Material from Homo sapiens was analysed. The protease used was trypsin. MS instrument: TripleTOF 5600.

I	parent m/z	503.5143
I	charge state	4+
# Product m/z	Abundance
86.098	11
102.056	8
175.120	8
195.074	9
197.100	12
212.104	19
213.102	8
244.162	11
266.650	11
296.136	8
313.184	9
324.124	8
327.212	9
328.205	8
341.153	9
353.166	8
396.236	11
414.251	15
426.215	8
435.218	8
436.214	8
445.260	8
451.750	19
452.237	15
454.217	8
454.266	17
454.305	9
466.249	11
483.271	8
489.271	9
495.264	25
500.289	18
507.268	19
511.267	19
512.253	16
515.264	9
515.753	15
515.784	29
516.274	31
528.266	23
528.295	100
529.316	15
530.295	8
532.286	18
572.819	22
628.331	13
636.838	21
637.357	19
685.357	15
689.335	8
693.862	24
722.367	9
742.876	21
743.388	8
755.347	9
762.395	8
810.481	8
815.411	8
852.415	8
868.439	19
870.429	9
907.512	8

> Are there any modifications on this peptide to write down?
No modification to report.

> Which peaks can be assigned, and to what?
y1+ +R (175.120); y3+ +NR (445.260); y4+ +S (532.286); y4++ (266.650); y8++ (451.750); y9++ +Q (515.784); y11++ +EL (636.838); y12++ +N (693.862); y13+++ +P (495.264); b3+ +RGL (327.212); b4+ +S (414.251); b5+ +N (528.295); b8+ +PNE (868.439); y4-NH3+ (515.264); y6-NH3+ (743.388); y9-NH3++ (507.268); y11-NH3++ (628.331); y12-NH3++ (685.357); b2-NH3+ (197.100); b4-H2O+ (396.236); b5-NH3+ (511.267); b7-NH3+ (722.367); internal NP (212.104); imm. L/I (86.098); imm. E (102.056)

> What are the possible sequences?
RGLSNPNELQAAIDSNRR
Est. probability: 0.99

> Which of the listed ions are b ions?
b3, b4, b5 and b8.